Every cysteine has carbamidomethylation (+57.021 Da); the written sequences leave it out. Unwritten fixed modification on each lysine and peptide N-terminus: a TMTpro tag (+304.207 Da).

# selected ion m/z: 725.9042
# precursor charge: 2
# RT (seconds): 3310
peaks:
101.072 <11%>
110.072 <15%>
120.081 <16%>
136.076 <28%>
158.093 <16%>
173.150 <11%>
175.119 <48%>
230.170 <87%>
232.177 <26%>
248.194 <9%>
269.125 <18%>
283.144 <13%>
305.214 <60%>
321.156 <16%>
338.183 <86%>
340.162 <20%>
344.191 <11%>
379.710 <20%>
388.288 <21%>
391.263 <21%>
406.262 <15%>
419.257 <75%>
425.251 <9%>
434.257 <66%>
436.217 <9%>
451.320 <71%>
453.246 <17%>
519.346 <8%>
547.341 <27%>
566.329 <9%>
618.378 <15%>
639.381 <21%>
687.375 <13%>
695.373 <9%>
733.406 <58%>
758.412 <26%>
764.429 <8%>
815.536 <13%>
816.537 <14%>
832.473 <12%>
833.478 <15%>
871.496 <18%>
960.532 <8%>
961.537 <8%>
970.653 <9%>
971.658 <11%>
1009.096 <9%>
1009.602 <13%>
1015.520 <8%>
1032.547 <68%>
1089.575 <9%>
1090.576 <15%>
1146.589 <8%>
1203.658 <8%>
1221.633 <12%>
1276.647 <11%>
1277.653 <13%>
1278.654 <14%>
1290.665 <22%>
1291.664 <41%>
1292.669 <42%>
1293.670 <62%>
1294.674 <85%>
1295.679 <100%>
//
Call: NPGNALLEYR (0.99)
Modifications: only the fixed ones
Error: +2.6 ppm
Explained intensity: 33%
Residues whose order the peaks leave open: P2-N4, L7-E8
Fragment matches: 136.076 = immonium Y | 158.093 = y(1)-17 | 175.119 = y(1) | 269.125 = int(PGN) | 305.214 = tag ion | 321.156 = y(2)-17 | 338.183 = y(2) | 340.162 = int(PGNA) | 391.263 = a(1) | 419.257 = b(1) | 453.246 = int(PGNAL) | 566.329 = int(PGNALL) | 687.375 = b(4) | 758.412 = b(5) | 764.429 = y(6) | 871.496 = b(6) | 1015.520 = y(9)-17 | 1032.547 = y(9)
Probable co-eluting peptide: EIADVQEISKK/3 at m/z 724.78, with 451.320 = y(1) | 547.341 = b(2) | 618.378 = b(3) | 733.406 = b(4) | 832.473 = b(5) | 960.532 = b(6) | 970.653 = y(3) | 1089.575 = b(7)

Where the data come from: The analysed material came from Arabidopsis thaliana. The sample: material: seedlings; medium: MS solid medium. The digestion used trypsin. MS/MS on Q Exactive HF, fragmentation by HCD.